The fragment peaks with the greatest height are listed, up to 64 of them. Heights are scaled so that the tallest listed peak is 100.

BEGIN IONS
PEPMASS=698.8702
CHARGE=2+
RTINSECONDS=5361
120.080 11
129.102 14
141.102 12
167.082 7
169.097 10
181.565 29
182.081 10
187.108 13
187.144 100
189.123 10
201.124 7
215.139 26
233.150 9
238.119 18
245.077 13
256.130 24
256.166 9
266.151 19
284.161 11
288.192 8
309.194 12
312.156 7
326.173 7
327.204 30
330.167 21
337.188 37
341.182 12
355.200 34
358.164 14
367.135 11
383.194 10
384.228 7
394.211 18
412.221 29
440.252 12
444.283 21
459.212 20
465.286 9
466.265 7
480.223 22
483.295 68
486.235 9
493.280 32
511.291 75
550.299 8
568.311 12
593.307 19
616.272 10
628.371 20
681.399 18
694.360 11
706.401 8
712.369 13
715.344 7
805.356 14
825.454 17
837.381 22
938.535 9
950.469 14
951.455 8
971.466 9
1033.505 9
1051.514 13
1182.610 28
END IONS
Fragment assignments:
- a2, 187.144
- b2, 215.139
- y2, 233.150
- b3-H2O, 312.156
- b3, 330.167
- int. LDE, 358.164
- int. DNH, 367.135
- b4, 459.212
- y4-H2O, 465.286
- int. IDNH, 480.223
- y4, 483.295
- y6-H2O, 694.360
- y6, 712.369
- y7, 825.454
- y8, 938.535
- b9-H2O, 1033.505
- b9, 1051.514
- y10, 1182.610
Potential peptides:
1. TLDEIIDNHITL (confident, 99%)
PTMs: none | Monoisotopic mass: 1395.7246 Da | Precursor mass error: +0.9 ppm | Intensity explained: 35% | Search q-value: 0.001 | Neutral mass: 1395.726 Da | Order not fixed by the main ion series: T1-L2, D7-N8, T11-L12

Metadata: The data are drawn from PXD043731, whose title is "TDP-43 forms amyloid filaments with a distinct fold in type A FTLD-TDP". The sample analysed here came from Homo sapiens. The proteins were cleaved with chymotrypsin. Spectra were recorded on Orbitrap Eclipse using HCD fragmentation.